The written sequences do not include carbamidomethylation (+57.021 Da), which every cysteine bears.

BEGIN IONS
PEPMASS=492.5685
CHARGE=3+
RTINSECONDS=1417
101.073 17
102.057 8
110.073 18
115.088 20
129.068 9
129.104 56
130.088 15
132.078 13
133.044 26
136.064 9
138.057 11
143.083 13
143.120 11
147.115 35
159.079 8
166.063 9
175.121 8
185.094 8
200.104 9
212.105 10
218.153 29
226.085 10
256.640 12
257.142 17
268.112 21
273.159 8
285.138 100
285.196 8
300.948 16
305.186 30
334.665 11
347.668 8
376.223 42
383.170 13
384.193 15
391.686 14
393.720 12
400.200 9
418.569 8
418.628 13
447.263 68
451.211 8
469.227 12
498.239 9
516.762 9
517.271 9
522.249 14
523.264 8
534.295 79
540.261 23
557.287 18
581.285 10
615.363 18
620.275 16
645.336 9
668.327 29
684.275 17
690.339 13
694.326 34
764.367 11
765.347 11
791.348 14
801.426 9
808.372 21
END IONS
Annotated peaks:
101.073 → imm. Q
110.073 → imm. H
115.088 → AA-CO internal
129.104 → y1-H2O+
130.088 → y1-NH3+
133.044 → imm. C(cam)
143.083 → AA internal
147.115 → y1+
159.079 → SA internal
185.094 → PS internal
200.104 → AQ internal
218.153 → y2+
257.142 → a2+
285.138 → b2+
305.186 → y3+
334.665 → b6++
347.668 → y7++
376.223 → y4+
383.170 → b7-NH3++
384.193 → PSAQ internal
391.686 → b7++
447.263 → y5+
451.211 → b4-H2O+
469.227 → b4+
498.239 → PSAQN internal
517.271 → y6-NH3+
522.249 → b5-H2O+
534.295 → y6+
540.261 → b5+
668.327 → b6+
694.326 → y7+
764.367 → b7-H2O+
765.347 → b7-NH3+
791.348 → y8-NH3+
808.372 → y8+
Rank 1: FHPSAQNCSAASAK (prob. 99%)
Mods: only the fixed ones
Elemental formula: C61H94N20O21S
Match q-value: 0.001
Source protein: Aldehyde-alcohol dehydrogenase (adhE, A0AAW9JXB7)
Location: 151-164
Neutral mass: 1474.684 Da
Cleavage: one end was not made by the enzyme
Residues the ladder does not order: F1-H2, P3-S4

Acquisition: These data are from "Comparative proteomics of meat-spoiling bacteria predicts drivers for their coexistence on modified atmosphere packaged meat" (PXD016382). Experimental condition: material: bacterial cells; medium: meat simulation medium; time: exponential growth phase. Digestion: trypsin. The instrument in this experiment was Q Exactive HF-X; ions were fragmented by HCD.